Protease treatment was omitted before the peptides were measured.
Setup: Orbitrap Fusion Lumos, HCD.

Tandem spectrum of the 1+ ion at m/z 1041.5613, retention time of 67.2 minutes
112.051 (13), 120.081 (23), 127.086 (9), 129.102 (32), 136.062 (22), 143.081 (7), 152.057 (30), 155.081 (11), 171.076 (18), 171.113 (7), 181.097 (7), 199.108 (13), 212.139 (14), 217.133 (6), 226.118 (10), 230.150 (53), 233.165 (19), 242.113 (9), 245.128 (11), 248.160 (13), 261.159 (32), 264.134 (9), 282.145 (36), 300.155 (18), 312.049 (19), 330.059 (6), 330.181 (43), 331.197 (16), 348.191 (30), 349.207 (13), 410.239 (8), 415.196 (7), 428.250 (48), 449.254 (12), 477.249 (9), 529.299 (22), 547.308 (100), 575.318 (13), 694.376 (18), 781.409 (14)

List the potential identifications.
FLSFPTTKT
How sure: 99%

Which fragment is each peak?
547.308  y5
230.150  y2-H2O
428.250  PTTK internal
282.145  PTT-H2O internal
261.159  b2
348.191  b3
120.081  imm. F
529.299  y5-H2O
233.165  a2
694.376  y6
300.155  PTT internal
331.197  y3-H2O
781.409  y7
248.160  y2
349.207  y3
477.249  b4-H2O

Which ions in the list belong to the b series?
b2 and b3.

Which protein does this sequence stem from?
Hemoglobin subunit alpha (HBA1, P69905), residues 34 to 42 (not unique: other genes encoding it, 1).